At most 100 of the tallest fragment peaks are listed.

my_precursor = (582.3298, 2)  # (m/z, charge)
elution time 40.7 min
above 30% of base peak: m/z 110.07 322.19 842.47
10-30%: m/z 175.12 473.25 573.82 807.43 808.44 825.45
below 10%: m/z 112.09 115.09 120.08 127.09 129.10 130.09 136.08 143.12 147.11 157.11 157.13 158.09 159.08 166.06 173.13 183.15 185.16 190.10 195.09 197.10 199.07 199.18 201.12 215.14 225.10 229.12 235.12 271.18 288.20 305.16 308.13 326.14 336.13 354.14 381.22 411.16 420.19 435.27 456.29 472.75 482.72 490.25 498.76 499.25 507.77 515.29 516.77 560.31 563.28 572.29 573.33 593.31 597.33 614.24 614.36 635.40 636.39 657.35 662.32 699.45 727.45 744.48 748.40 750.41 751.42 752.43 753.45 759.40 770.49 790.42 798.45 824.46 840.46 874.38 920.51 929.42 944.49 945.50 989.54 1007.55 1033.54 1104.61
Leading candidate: RSGTLVIDFR
Posterior probability: 0.99
Molecular formula: C51H86N16O15; Calculated mass: 1162.6459 Da; Share of listed intensity explained: 55%; Backbone bonds with an ion: 6 of 9; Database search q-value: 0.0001; Measured neutral mass: 1162.645 Da; Order not shown by the fragments: G3-V6
Peak annotations: 112.09 = immonium R-NH3 | 120.08 = immonium F | 157.11 = y1-H2O | 158.09 = y1-NH3 | 159.08 = int(GT) | 175.12 = y1 | 201.12 = int(ID-CO) | 215.14 = int(TL) | 229.12 = int(ID) | 305.16 = y2-NH3 | 322.19 = y2 | 420.19 = y3-NH3 | 573.33 = precursor-H2O^2 | 573.82 = precursor-NH3^2 | 597.33 = b6-NH3 | 614.36 = b6 | 699.45 = a7 | 727.45 = b7 | 824.46 = b8-H2O | 825.45 = b8-NH3 | 842.47 = b8 | 920.51 = y8 | 989.54 = b9 | 1007.55 = y9

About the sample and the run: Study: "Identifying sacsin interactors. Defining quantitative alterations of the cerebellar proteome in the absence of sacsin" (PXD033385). The study covers Homo sapiens and Mus musculus. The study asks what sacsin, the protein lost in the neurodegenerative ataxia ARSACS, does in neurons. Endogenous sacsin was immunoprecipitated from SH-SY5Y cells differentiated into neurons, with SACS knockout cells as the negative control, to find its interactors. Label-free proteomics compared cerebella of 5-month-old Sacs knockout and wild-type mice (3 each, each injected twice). Sample conditions: strain: C57BL/6; material: cerebellum; genotype: Sacs knockout; extract: whole tissue lysate (8 M urea); method: Orbitrap Exploris 480. Digested with trypsin. For these spectra the fragmentation method was HCD.